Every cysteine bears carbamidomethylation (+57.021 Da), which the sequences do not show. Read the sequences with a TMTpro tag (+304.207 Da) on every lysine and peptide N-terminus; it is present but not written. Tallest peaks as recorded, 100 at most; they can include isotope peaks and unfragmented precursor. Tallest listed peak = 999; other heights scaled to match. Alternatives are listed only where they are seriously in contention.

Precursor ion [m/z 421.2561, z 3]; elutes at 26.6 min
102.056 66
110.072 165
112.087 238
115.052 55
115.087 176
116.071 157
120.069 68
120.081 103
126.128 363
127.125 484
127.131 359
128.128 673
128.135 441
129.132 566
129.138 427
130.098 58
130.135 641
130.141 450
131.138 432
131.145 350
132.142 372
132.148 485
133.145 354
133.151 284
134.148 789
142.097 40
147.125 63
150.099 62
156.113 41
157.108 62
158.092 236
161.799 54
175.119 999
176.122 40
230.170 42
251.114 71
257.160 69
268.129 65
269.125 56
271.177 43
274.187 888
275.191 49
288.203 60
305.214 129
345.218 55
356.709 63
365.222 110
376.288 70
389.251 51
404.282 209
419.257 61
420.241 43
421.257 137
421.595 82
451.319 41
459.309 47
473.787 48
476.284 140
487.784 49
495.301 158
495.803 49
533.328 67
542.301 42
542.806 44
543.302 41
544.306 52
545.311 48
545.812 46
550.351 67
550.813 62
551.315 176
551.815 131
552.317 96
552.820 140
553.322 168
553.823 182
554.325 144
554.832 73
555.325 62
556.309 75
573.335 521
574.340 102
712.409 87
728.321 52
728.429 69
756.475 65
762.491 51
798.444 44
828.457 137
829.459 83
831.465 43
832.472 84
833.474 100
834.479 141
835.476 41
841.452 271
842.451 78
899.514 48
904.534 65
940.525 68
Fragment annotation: [(175.119, "y1"), (288.203, "y2"), (389.251, "y3"), (476.284, "y4"), (573.335, "y5"), (365.222, "y6(2+)"), (404.282, "b1"), (533.328, "b2"), (345.218, "b3(2+)"), (487.784, "b6(2+)"), (157.108, "y1-18"), (158.092, "y1-17"), (271.177, "y2-17"), (556.309, "y5-17"), (712.409, "y6-17"), (356.709, "y6-17(2+)"), (841.452, "y7-17"), (376.288, "a1"), (421.257, "precursor(3+)"), (102.056, "immonium E"), (112.087, "immonium R-17"), (305.214, "tag ion"), (126.128, "tag reporter"), (127.125, "tag reporter"), (127.131, "tag reporter"), (128.128, "tag reporter"), (128.135, "tag reporter"), (129.132, "tag reporter"), (129.138, "tag reporter"), (130.135, "tag reporter"), (130.141, "tag reporter"), (131.138, "tag reporter"), (131.145, "tag reporter"), (132.142, "tag reporter"), (132.148, "tag reporter"), (133.145, "tag reporter"), (133.151, "tag reporter"), (134.148, "tag reporter"), (176.122, "y1 iso1"), (421.595, "precursor(3+) iso1"), (574.340, "y5 iso1"), (842.451, "y7-17 iso1")]
Sequence: VERPSTLR (almost certain)
Molecular formula: C48[13C]7H97N15[15N]2O16
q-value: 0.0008
Taxon: Homo sapiens
Precursor neutral mass: 1260.746 Da

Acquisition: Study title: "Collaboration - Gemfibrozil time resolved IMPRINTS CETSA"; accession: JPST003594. The analysed material came from Homo sapiens. Recorded for this sample: strain: PC3; fraction: 7. Enzyme: trypsin. For these measurements the instrument was Q Exactive and fragmentation was done by HCD.